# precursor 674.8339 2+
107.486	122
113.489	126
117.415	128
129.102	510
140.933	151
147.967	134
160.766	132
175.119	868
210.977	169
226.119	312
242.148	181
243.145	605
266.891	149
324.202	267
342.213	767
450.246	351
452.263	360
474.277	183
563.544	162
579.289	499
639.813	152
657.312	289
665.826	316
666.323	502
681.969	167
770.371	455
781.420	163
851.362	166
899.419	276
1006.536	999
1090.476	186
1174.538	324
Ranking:
1. LQQERDEFQR (strong)
Modifications: none | Monoisotopic mass: 1347.6531 Da | Mass error: +0.1 ppm | Matched intensity: 46% | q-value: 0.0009
What each peak is: y1 = 175.119; a3 = 342.213; p-NH3++ = 666.323; y4 = 579.289; b6 = 770.371; y3 = 450.246; b9 = 1174.538; p-H2O++ = 665.826; b7 = 899.419; y8-NH3 = 1090.476; b2 = 242.148

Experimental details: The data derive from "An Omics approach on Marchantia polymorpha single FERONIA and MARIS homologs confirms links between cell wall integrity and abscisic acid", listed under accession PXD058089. The sample is from Marchantia polymorpha. Conditions of this sample: run type: fraction series; material: thallus with rhizoids; pooled conditions: Tak-1, Tak-2, Mpfer-1, Mpmri-1; extract: strong cation exchange fractionation; fraction: SCX fraction 8. enzyme=trypsin. Spectra from Q Exactive Plus, fragmentation method HCD.